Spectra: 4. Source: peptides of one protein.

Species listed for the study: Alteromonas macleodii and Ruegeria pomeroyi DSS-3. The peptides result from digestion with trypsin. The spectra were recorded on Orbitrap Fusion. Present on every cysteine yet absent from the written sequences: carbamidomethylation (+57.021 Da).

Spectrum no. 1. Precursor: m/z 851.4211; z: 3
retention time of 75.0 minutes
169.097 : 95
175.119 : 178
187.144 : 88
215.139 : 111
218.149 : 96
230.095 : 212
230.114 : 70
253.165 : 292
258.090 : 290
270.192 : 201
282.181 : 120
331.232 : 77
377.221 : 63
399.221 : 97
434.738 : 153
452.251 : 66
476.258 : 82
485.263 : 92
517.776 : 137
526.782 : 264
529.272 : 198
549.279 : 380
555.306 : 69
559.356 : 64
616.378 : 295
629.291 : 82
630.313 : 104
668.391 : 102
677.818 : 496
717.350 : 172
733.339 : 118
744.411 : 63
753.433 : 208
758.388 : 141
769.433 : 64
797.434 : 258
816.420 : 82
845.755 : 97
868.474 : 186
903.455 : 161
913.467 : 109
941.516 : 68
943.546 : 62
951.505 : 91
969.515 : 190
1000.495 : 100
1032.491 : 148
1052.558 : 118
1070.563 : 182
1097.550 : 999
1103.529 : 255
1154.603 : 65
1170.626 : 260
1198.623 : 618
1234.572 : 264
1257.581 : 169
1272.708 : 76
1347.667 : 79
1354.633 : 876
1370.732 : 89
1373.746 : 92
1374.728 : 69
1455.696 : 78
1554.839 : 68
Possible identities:
1) LRPGMIEATTQPCPSCHGTGLIR - 99%
Annotated peaks: y10 at 1097.550, y12 at 1354.633, b11 at 1198.623, y12^2 at 677.818, y10^2 at 549.279, y6 at 616.378, b2-17 at 253.165, int. PC at 258.090, b10-18^2 at 526.782, a11 at 1170.626, b7 at 797.434, int. PC-28 at 230.095, y7 at 753.433, b2 at 270.192, b9 at 969.515, b8 at 868.474, b10 at 1070.563, y1 at 175.119, y11 at 1257.581, b8^2 at 434.738, y13-17^2 at 733.339, b10-18 at 1052.558, y8 at 913.467, b6 at 668.391, y9 at 1000.495, b7^2 at 399.221, b9^2 at 485.263, b9-18 at 951.505, y11^2 at 629.291, b9-18^2 at 476.258, b13 at 1455.696, int. TQ at 230.114, b5 at 555.306, a9 at 941.516, y5 at 559.356, a7 at 769.433, y7^2 at 377.221

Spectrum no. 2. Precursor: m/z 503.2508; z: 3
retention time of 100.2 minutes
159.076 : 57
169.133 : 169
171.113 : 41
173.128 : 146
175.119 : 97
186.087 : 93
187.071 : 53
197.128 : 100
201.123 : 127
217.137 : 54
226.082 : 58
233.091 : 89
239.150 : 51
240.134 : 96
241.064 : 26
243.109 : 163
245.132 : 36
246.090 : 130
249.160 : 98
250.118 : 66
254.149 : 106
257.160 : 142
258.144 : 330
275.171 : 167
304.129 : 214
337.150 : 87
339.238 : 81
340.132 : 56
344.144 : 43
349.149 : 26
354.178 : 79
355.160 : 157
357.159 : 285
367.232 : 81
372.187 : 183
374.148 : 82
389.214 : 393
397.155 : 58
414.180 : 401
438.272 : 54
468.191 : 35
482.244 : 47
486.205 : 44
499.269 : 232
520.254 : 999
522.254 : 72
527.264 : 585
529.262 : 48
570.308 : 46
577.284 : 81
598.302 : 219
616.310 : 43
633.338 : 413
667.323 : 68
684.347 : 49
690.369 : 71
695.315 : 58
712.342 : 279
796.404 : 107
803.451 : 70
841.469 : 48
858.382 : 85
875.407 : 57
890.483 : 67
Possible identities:
1) CPVGIANYLMNQK - 99%
Annotated peaks: y4 at 520.254, b5 at 527.264, y5 at 633.338, b4 at 414.180, y3 at 389.214, y2-17 at 258.144, b3 at 357.159, b7 at 712.342, a5 at 499.269, b6 at 598.302, y3-17 at 372.187, int. PV-28 at 169.133, y2 at 275.171, int. NQ at 243.109, y2-18 at 257.160, int. MN at 246.090, y6 at 796.404, int. PVG at 254.149, int. PV at 197.128, int. AN at 186.087, b8-17 at 858.382, int. MNQ at 374.148, int. PVGI at 367.232, b7-17 at 695.315, b8 at 875.407, int. LM-28 at 217.137, int. PVGIA at 438.272, a7 at 684.347, a6 at 570.308, y5-17 at 616.310, int. GI at 171.113, int. LM at 245.132, int. ANY at 349.149

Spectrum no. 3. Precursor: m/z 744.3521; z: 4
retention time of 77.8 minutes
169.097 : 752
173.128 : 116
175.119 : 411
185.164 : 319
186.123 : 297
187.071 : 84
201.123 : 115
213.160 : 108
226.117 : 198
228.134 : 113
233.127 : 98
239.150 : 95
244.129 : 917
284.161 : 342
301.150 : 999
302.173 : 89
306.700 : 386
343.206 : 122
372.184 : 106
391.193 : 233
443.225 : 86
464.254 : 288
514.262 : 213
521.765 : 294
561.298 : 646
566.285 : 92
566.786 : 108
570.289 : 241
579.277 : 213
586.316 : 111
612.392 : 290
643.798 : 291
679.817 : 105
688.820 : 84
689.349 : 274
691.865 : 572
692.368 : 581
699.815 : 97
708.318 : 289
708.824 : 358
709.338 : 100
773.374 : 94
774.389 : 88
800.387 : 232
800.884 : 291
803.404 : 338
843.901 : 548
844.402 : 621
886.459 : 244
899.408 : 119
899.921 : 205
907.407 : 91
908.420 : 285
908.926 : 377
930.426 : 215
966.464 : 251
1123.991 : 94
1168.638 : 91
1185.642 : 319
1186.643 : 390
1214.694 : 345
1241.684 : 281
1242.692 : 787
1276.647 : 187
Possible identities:
1) GKADAASKDDSIESIAEEDDAEDLRPAR - 99%
Annotated peaks: b7^2 at 301.150, int. KD at 244.129, b2-17 at 169.097, b9 at 844.402, y15^2 at 843.901, y1 at 175.119, y5^2 at 306.700, y16^2 M+1 at 908.926, y12^2 M+1 at 708.824, b2 at 186.123, y9^2 at 521.765, y11^2 at 643.798, y14^2 M+1 at 800.884, y5 at 612.392, y12^2 at 708.318, y8^2 at 464.254, y16^2 at 908.420, y14^2 at 800.387, y26^3 at 930.426, b6 at 514.262, y10^2 at 579.277, y3 at 343.206, y16-18^2 at 899.408, int. SI-28 at 173.128, int. SI at 201.123, b4 at 372.184, y12-17^2 at 699.815, b3-18 at 239.150, b5 at 443.225, int. AD at 187.071

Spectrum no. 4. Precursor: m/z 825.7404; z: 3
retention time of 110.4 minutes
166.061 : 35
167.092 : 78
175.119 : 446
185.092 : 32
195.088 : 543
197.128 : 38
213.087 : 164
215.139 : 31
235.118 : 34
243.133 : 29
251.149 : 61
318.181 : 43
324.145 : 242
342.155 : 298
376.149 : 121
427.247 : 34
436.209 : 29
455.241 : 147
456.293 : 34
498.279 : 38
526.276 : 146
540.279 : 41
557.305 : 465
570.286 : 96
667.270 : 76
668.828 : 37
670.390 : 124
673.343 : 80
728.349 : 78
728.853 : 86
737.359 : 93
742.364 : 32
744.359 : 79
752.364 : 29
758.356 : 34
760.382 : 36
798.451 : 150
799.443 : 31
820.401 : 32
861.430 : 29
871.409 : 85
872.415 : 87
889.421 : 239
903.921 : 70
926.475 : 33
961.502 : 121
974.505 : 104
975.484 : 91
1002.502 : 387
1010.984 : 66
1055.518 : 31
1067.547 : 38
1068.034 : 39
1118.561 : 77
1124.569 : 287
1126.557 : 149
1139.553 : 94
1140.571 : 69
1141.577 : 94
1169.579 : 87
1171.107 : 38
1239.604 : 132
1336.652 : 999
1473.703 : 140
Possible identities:
1) HGFLAFSEIHPDYYQIPVADR - 99%
Annotated peaks: y11 at 1336.652, b2 at 195.088, y5 at 557.305, y1 at 175.119, b9 at 1002.502, b3 at 342.155, y9 at 1124.569, b3-18 at 324.145, b8 at 889.421, int. PD at 213.087, y7 at 798.451, b4 at 455.241, b5 at 526.276, y12 at 1473.703, y10 at 1239.604, y6 at 670.390, int. PDY at 376.149, y8 at 961.502, a9 at 974.505, b10^2 at 570.286, b10 at 1139.553, y12^2 at 737.359, y16^2 at 975.484, b8-18 M+1 at 872.415, y20^2 at 1169.579, y12-17^2 at 728.853, b8-18 at 871.409, b6 at 673.343, a2 at 167.092, y12-18^2 at 728.349, int. PDYYQ at 667.270, y17^2 at 1010.984, int. IH at 251.149, int. GFL at 318.181, y5-17 at 540.279, int. PV at 197.128, a5 at 498.279, y18^2 at 1067.547, y11^2 at 668.828, b7 at 760.382, a4 at 427.247, int. HP at 235.118, b7-18 at 742.364, int. PD-28 at 185.092, int. EI-28 at 215.139, b8-18^2 at 436.209, int. EI at 243.133, a8 at 861.430

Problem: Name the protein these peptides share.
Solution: Ribonuclease E (rne, Q5LS75, Ruegeria pomeroyi).

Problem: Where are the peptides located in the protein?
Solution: HGFLAFSEIHPDYYQIPVADR (66-86), GKADAASKDDSIESIAEEDDAEDLRPAR (247-274), LRPGMIEATTQPCPSCHGTGLIR (585-607), CPVGIANYLMNQK (636-648).

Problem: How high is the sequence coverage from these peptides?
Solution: They account for 85 of the protein's 993 residues (9%).